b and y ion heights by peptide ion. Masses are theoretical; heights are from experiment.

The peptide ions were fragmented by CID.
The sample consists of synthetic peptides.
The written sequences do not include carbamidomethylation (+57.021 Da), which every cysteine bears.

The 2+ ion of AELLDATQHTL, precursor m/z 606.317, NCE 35
#1 201.087,22% [b2]
#2 233.150,6% [y2]
#3 300.161,1% [y5++]
#4 314.171,48% [b3]
#5 370.208,17% [y3]
#6 393.193,1% [y7++]
#7 427.255,30% [b4]
#8 449.735,2% [y8++]
#9 490.246,7% [b9++]
#10 498.267,18% [y4]
#11 506.277,59% [y9++]
#12 540.770,39% [b10++]
#13 542.282,20% [b5]
#14 570.798,3% [y10++]
#15 599.315,31% [y5]
#16 613.319,5% [b6]
#17 670.352,32% [y6]
#18 714.367,12% [b7]
#19 785.379,100% [y7]
#20 842.425,8% [b8]
#21 898.463,46% [y8]
#22 979.484,13% [b9]
#23 1011.547,26% [y9]
#24 1080.532,3% [b10]
#25 1140.589,1% [y10]

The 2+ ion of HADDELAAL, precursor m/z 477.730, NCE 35
#1 203.139,10% [y2]
#2 220.082,1% [b4++]
#3 274.176,2% [y3]
#4 284.604,1% [b5++]
#5 324.130,1% [b3]
#6 341.146,1% [b6++]
#7 376.664,24% [b7++]
#8 387.260,1% [y4]
#9 412.183,100% [b8++]
#10 439.157,1% [b4]
#11 516.303,1% [y5]
#12 568.200,1% [b5]
#13 631.330,1% [y6]
#14 681.284,5% [b6]
#15 752.321,30% [b7]
#16 817.394,1% [y8]
#17 823.358,29% [b8]

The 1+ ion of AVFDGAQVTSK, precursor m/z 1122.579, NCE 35
#1 318.181,1% [b3]
#2 335.193,4% [y3]
#3 433.208,3% [b4]
#4 434.261,13% [y4]
#5 490.230,4% [b5]
#6 561.267,14% [b6]
#7 562.320,16% [y5]
#8 633.357,6% [y6]
#9 689.325,27% [b7]
#10 690.378,100% [y7]
#11 788.394,38% [b8]
#12 805.405,20% [y8]
#13 889.441,12% [b9]
#14 952.473,38% [y9]
#15 976.473,5% [b10]
#16 1051.542,2% [y10]

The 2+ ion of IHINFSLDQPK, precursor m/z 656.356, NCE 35
#1 244.166,6% [y2]
#2 251.150,43% [b2]
#3 313.176,1% [b5++]
#4 364.234,27% [b3]
#5 372.224,7% [y3]
#6 413.235,1% [b7++]
#7 478.277,6% [b4]
#8 487.251,4% [y4]
#9 534.777,1% [b9++]
#10 583.304,1% [b10++]
#11 599.814,66% [y10++]
#12 600.335,66% [y5]
#13 625.346,10% [b5]
#14 687.367,16% [y6]
#15 712.378,2% [b6]
#16 825.462,4% [b7]
#17 834.436,15% [y7]
#18 940.489,22% [b8]
#19 948.479,61% [y8]
#20 1061.563,100% [y9]
#21 1068.547,16% [b9]
#22 1198.621,1% [y10]

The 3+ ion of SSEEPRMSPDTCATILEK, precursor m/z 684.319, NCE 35
#1 276.155,5% [y2]
#2 302.189,2% [y5++]
#3 304.114,3% [b3]
#4 389.239,9% [y3]
#5 409.179,5% [b7++]
#6 417.723,7% [y7++]
#7 433.157,13% [b4]
#8 452.695,7% [b8++]
#9 468.247,20% [y8++]
#10 501.221,6% [b9++]
#11 502.324,6% [y4]
#12 530.209,5% [b5]
#13 558.735,9% [b10++]
#14 574.287,44% [y10++]
#15 603.371,24% [y5]
#16 609.259,21% [b11++]
#17 617.803,14% [y11++]
#18 674.408,56% [y6]
#19 686.310,1% [b6]
#20 761.374,15% [y13++]
#21 775.317,10% [b14++]
#22 809.900,100% [y14++]
#23 817.351,9% [b7]
#24 831.859,11% [b15++]
#25 834.439,20% [y7]
#26 874.421,59% [y15++]
#27 904.383,34% [b8]
#28 935.487,15% [y8]
#29 938.943,87% [y16++]
#30 952.922,2% [b17++]
#31 982.459,6% [y17++]
#32 1001.436,1% [b9]
#33 1050.514,4% [y9]
#34 1116.463,10% [b10]
#35 1147.566,5% [y10]
#36 1217.510,2% [b11]
#37 1234.598,1% [y11]
#38 1377.541,1% [b12]
#39 1549.626,1% [b14]

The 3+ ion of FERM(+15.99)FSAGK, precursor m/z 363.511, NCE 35
#1 138.089,1% [y3++]
#2 147.113,5% [y1]
#3 181.605,1% [y4++]
#4 204.134,13% [y2]
#5 217.113,1% [b3++]
#6 255.140,2% [y5++]
#7 275.171,27% [y3]
#8 277.118,18% [b2]
#9 290.631,11% [b4++]
#10 328.657,1% [y6++]
#11 406.708,100% [y7++]
#12 407.681,16% [b6++]
#13 433.219,4% [b3]
#14 443.200,4% [b7++]
#15 471.229,53% [y8++]
#16 471.711,41% [b8++]
#17 509.272,8% [y5]
#18 580.255,5% [b4]
#19 656.307,1% [y6]
#20 727.323,1% [b5]
#21 814.355,1% [b6]

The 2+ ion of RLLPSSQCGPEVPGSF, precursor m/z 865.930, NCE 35
#1 253.118,1% [y2]
#2 270.192,1% [b2]
#3 310.140,1% [y3]
#4 383.277,8% [b3]
#5 407.193,52% [y4]
#6 480.329,1% [b4]
#7 500.256,1% [b9++]
#8 506.261,4% [y5]
#9 567.361,1% [b5]
#10 613.303,2% [b11++]
#11 635.304,1% [y6]
#12 654.393,2% [b6]
#13 662.838,11% [b12++]
#14 711.364,3% [b13++]
#15 732.356,2% [y7]
#16 739.875,4% [b14++]
#17 782.452,3% [b7]
#18 783.391,14% [b15++]
#19 789.378,3% [y8]
#20 942.483,5% [b8]
#21 949.408,2% [y9]
#22 999.504,3% [b9]
#23 1077.467,1% [y10]
#24 1096.557,1% [b10]
#25 1164.499,1% [y11]
#26 1225.599,6% [b11]
#27 1251.531,1% [y12]
#28 1324.668,100% [b12]
#29 1348.584,9% [y13]
#30 1461.668,1% [y14]
#31 1478.742,1% [b14]

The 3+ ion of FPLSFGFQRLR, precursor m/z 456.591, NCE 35
#1 175.119,1% [y1]
#2 222.656,1% [y3++]
#3 245.128,6% [b2]
#4 286.685,1% [y4++]
#5 288.203,1% [y2]
#6 358.213,2% [b3]
#7 360.219,1% [y5++]
#8 388.730,2% [y6++]
#9 444.304,1% [y3]
#10 445.245,1% [b4]
#11 462.264,3% [y7++]
#12 505.780,29% [y8++]
#13 540.785,1% [b9++]
#14 562.322,100% [y9++]
#15 592.313,1% [b5]
#16 597.327,1% [b10++]
#17 610.849,55% [y10++]
#18 649.334,1% [b6]
#19 719.431,1% [y5]
#20 776.453,1% [y6]
#21 796.403,1% [b7]
#22 923.521,1% [y7]

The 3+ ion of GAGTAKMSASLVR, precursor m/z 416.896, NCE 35
#1 129.066,7% [b2]
#2 137.597,1% [y2++]
#3 175.119,1% [y1]
#4 186.087,1% [b3]
#5 194.139,1% [y3++]
#6 237.655,6% [y4++]
#7 243.637,1% [b6++]
#8 273.174,3% [y5++]
#9 274.187,11% [y2]
#10 287.135,4% [b4]
#11 309.157,2% [b7++]
#12 316.690,2% [y6++]
#13 352.673,2% [b8++]
#14 358.172,2% [b5]
#15 382.210,1% [y7++]
#16 387.271,7% [y3]
#17 388.192,10% [b9++]
#18 431.708,3% [b10++]
#19 446.258,3% [y8++]
#20 474.303,19% [y4]
#21 481.776,12% [y9++]
#22 486.267,1% [b6]
#23 488.250,5% [b11++]
#24 532.300,7% [y10++]
#25 537.784,1% [b12++]
#26 545.341,4% [y5]
#27 560.811,100% [y11++]
#28 596.329,1% [y12++]
#29 617.308,2% [b7]
#30 632.373,2% [y6]
#31 704.340,2% [b8]
#32 763.413,1% [y7]
#33 775.377,3% [b9]
#34 862.409,1% [b10]
#35 962.545,1% [y9]
#36 975.493,1% [b11]

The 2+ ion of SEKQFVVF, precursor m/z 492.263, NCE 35
#1 166.086,32% [y1]
#2 217.082,6% [b2]
#3 237.121,1% [b4++]
#4 265.155,57% [y2]
#5 310.656,1% [b5++]
#6 345.177,2% [b3]
#7 360.190,10% [b6++]
#8 364.223,4% [y3]
#9 384.226,1% [y6++]
#10 409.724,49% [b7++]
#11 473.235,4% [b4]
#12 511.292,2% [y4]
#13 620.304,6% [b5]
#14 639.350,2% [y5]
#15 719.372,100% [b6]
#16 767.445,17% [y6]
#17 818.441,71% [b7]
#18 896.488,1% [y7]